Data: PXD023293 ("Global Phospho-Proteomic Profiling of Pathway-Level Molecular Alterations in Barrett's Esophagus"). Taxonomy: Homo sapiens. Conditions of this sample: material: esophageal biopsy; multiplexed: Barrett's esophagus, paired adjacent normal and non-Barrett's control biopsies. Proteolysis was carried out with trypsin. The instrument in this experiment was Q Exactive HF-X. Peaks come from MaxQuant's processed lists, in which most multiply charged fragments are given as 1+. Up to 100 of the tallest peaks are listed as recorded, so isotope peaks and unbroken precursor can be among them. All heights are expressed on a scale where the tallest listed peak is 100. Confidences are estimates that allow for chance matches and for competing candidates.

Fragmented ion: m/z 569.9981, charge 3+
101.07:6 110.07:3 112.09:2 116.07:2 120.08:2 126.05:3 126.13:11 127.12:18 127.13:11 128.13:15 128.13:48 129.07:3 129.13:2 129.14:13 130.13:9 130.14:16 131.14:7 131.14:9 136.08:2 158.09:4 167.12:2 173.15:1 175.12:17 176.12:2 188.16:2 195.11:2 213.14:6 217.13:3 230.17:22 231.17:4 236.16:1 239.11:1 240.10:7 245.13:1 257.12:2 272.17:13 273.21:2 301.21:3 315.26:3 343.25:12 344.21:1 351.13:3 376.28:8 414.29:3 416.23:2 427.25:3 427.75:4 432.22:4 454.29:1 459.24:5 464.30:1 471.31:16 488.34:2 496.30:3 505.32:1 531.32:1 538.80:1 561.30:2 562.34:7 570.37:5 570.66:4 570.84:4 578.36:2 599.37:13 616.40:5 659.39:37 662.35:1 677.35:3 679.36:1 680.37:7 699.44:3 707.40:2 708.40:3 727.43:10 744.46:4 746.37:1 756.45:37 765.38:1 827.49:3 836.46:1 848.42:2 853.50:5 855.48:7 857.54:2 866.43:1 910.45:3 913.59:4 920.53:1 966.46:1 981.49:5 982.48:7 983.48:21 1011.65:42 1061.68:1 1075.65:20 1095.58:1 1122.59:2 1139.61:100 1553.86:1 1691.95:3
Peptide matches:
* [TMT6plex]-IQQQQPPPGEK[TMT6plex] (99%)
PTMs: a TMT 6/10/11-plex tag on the N-terminus and a TMT 6/10/11-plex tag on K11 | Elemental formula: C70[13C]8H128N18[15N]2O22 | Calculated mass: 1706.9721 Da | Mass error: +0.2 ppm | Explained intensity: 48% | Species: Homo sapiens | Residues the ladder does not order: none
Fragment annotation: tag reporter = 128.13, y4 = 659.39, y5 = 756.45, cleaved tag = 230.17, tag reporter = 127.12, b2 = 471.31, tag reporter = 130.14, tag reporter = 128.13, b3 = 599.37, tag reporter = 129.14, b1 = 343.25, tag reporter = 127.13, tag reporter = 126.13, b4 = 727.43, tag reporter = 131.14, tag reporter = 130.13, y1 = 376.28, y3 = 562.34, tag reporter = 131.14, b5 = 855.48, immonium Q = 101.07, y6 = 853.50, cleaved tag iso1 = 231.17, a5 = 827.49, a4 = 699.44, y6^2 = 427.25, a1 = 315.26, tag reporter = 129.13, b2-NH3 = 454.29, y2 = 505.32